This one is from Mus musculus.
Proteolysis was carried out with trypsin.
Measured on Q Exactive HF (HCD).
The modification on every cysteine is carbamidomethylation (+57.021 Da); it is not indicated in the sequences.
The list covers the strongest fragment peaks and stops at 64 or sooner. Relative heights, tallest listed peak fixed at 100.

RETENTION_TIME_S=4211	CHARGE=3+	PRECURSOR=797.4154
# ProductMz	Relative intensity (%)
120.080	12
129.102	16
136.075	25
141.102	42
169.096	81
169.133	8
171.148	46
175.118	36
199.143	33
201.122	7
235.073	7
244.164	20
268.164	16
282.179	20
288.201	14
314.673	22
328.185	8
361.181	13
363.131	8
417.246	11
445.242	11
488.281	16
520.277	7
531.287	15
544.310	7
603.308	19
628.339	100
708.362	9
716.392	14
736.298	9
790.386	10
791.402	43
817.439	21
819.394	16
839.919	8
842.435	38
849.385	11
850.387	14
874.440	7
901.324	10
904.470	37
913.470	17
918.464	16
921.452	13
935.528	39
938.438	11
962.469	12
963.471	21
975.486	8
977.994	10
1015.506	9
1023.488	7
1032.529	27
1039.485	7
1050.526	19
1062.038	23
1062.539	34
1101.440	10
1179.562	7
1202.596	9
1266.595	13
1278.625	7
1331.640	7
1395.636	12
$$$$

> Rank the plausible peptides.
APVPALYVTEAEVHAPASQSQPK [very strong]

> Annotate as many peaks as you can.
244.164 (y2), 842.435 (y8), 913.470 (y9), 1050.526 (y10), 790.386 (y15++), 839.919 (y16++), 921.452 (y17++), 977.994 (y18++), 1062.038 (y20++), 708.362 (y20+++), 169.096 (b2), 268.164 (b3), 129.102 (y1-H2O), 141.102 (a2), 791.402 (parent-H2O+++), 282.179 (internal PAL), 445.242 (internal PALY), 544.310 (internal PALYV), 136.075 (imm Y), 1062.539 (y20++ isotope)
Probable co-eluting peptide: VVESM[Oxidation]QSTLDAEIR [z=2] - 175.118 (y1), 199.143 (b2), 288.201 (y2), 328.185 (b3), 417.246 (y3), 488.281 (y4), 603.308 (y5), 716.392 (y6), 817.439 (y7), 904.470 (y8), 1032.529 (y9), 1179.562 (y10), 1266.595 (y11), 1395.636 (y12)